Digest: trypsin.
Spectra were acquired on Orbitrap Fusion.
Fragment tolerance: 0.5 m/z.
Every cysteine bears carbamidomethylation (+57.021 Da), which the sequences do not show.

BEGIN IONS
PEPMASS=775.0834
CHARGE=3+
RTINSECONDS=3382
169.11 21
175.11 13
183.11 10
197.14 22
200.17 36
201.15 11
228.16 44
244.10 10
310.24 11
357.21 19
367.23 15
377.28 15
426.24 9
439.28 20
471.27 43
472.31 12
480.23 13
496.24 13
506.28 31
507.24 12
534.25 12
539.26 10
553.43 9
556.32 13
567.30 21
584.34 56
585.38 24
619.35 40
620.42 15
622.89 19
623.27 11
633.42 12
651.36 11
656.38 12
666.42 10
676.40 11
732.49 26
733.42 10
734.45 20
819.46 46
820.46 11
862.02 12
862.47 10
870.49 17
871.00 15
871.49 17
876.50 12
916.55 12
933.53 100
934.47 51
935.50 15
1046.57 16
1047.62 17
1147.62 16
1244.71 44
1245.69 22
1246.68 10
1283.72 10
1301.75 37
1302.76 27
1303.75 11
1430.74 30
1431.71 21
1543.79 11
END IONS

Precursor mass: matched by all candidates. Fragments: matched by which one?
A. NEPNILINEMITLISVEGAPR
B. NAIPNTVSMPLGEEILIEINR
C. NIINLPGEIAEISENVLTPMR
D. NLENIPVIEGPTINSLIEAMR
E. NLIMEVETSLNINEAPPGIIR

Option: D; peptide: NLENIPVIEGPTINSLIEAMR.

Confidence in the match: 99%
Fragment matches:
175.11,y1
200.17,a2
228.16,b2
310.24,y5++
357.21,b3
377.28,y3
471.27,b4
472.31,b4 isotope
506.28,y4
507.24,y4 isotope
556.32,a5
567.30,b5-NH3
584.34,b5
585.38,b5 isotope
619.35,y5
620.42,y5 isotope
622.89,y11++
651.36,y12++
732.49,y6
733.42,y6 isotope
819.46,y7
820.46,y7 isotope
870.49,y16++
876.50,b8-NH3
916.55,y8-NH3
933.53,y8
934.47,y8 isotope
1046.57,y9
1147.62,y10
1244.71,y11
1245.69,y11 isotope
1283.72,y12-H2O
1301.75,y12
1302.76,y12 isotope
1430.74,y13
1431.71,y13 isotope
1543.79,y14